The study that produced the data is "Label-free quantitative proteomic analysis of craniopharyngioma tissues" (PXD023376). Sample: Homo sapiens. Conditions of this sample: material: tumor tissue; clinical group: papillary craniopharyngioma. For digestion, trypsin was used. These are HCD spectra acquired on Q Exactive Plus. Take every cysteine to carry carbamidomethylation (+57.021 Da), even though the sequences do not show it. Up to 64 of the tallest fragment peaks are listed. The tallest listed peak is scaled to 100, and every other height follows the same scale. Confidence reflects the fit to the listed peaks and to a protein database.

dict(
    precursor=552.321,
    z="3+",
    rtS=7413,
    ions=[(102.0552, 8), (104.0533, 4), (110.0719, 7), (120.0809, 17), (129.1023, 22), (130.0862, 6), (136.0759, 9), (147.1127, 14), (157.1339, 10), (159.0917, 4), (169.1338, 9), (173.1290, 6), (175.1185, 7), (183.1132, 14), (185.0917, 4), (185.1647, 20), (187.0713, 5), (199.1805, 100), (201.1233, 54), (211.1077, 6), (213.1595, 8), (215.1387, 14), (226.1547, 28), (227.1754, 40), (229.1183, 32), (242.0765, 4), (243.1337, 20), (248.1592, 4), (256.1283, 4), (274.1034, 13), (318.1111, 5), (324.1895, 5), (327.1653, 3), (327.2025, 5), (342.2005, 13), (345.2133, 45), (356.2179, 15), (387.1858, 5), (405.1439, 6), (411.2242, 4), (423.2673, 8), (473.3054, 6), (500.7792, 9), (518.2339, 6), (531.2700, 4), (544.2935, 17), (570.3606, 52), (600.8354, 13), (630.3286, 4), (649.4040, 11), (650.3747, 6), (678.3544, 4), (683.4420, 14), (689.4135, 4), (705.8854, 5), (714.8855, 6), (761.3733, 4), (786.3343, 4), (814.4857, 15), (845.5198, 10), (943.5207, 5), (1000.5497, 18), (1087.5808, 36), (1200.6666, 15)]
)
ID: LLEVLSGEMLPKPTK, probability 99%
Modified residues: none; Elemental formula: C75H131N17O22S; Explained intensity: 84%; Bond coverage: 13 of 14; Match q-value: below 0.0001; Protein match: Spectrin beta chain, erythrocytic (SPTB, P11277); Stretches of unproven order: none
Fragment annotation: 199.1805 [a2]; 201.1233 [int(LS)]; 570.3606 [y5]; 345.2133 [y3]; 227.1754 [b2]; 1087.5808 [y10]; 229.1183 [int(EV)]; 226.1547 [int(PK)]; 129.1023 [y1-H2O]; 185.1647 [int(VL-CO)]; 243.1337 [int(LE)]; 1000.5497 [y9]; 544.2935 [y10^2]; 814.4857 [y7]; 1200.6666 [y11]; 356.2179 [b3]; 683.4420 [y6]; 215.1387 [int(LE-CO)]; 147.1127 [y1]; 183.1132 [int(LS-H2O)]; 342.2005 [int(LEV)]; 600.8354 [y11^2]; 274.1034 [int(SGE)]; 500.7792 [y9^2]; 213.1595 [int(VL)]; 102.0552 [imm E]; 130.0862 [y1-NH3]; 173.1290 [int(LS-CO)]; 650.3747 [y12^2]; 405.1439 [int(SGEM)]; 211.1077 [int(EV-H2O)]; 714.8855 [y13^2]; 473.3054 [y4]; 324.1895 [int(LEV-H2O)]; 327.2025 [y3-H2O]; 387.1858 [int(LSGE)]; 943.5207 [y8]; 318.1111 [int(GEM)]; 705.8854 [y13-H2O^2]; 187.0713 [int(GE)]; 104.0533 [imm M]; 248.1592 [y2]